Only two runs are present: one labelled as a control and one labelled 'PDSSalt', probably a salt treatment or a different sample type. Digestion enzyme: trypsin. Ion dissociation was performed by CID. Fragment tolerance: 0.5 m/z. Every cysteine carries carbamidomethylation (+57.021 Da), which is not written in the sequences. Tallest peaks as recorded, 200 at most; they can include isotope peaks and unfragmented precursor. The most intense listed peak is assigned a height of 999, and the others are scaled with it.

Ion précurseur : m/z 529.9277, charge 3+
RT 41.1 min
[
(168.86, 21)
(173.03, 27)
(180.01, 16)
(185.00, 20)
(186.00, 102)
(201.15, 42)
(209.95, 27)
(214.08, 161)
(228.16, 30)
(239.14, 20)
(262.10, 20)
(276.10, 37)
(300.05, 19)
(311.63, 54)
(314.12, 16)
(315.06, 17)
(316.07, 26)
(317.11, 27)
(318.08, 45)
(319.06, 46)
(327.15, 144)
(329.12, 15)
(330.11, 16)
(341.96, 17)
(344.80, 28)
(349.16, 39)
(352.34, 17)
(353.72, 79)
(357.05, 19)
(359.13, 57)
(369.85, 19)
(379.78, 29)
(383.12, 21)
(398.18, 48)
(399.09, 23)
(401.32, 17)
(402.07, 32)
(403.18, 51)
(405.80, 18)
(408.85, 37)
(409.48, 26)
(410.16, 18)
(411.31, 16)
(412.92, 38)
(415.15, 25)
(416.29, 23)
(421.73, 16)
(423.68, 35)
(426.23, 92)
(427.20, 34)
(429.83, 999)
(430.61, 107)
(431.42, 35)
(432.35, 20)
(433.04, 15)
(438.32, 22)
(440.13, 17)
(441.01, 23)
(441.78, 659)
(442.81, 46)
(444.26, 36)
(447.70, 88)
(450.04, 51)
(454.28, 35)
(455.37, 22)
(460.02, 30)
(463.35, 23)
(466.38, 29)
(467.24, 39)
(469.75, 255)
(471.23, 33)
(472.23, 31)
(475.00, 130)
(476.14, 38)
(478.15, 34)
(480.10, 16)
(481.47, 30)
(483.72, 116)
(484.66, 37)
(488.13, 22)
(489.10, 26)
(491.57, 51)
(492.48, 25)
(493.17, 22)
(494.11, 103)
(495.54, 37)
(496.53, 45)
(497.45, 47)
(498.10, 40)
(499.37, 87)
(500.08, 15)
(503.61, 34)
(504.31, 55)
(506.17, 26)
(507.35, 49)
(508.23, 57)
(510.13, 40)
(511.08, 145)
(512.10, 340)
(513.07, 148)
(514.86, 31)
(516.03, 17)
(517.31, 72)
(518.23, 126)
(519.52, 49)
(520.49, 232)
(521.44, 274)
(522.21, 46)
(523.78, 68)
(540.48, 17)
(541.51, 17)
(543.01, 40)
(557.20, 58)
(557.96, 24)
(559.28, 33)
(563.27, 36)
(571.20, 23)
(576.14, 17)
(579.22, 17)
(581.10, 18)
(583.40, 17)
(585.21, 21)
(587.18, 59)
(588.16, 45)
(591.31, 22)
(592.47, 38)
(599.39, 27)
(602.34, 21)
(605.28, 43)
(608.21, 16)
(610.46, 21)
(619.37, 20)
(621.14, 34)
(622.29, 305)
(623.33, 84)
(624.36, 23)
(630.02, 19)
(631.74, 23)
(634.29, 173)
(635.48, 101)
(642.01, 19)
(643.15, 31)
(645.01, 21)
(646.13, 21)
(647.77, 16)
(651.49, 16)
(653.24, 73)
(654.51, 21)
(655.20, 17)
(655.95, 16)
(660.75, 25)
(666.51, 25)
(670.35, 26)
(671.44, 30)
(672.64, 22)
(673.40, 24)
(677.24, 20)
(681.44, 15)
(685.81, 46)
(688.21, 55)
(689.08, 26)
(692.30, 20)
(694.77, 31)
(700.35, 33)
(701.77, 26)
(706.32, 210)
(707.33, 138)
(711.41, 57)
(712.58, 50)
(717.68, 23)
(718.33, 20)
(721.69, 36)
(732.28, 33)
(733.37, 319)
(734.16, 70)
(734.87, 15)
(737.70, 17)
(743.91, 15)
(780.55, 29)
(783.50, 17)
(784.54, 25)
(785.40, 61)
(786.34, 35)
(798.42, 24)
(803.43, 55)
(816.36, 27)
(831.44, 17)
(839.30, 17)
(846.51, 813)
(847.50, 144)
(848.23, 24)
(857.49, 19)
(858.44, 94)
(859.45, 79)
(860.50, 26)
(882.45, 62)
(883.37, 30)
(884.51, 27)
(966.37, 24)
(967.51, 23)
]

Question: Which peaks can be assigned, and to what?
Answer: 622.29 y5, 882.45 y7, 441.78 y7^2+, 499.37 y8^2+, 276.10 b2, 504.31 b4, 591.31 b5, 706.32 b6, 803.43 b7, 483.72 b8^2+, 623.33 y5 13C, 883.37 y7 13C

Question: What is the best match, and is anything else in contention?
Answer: FKEVSDPYFQEAK
Estimated probability: 99%

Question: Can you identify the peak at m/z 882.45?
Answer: m/z 882.45 is assigned as y7, that is, the last 7 residues (PYFQEAK), charge 1+.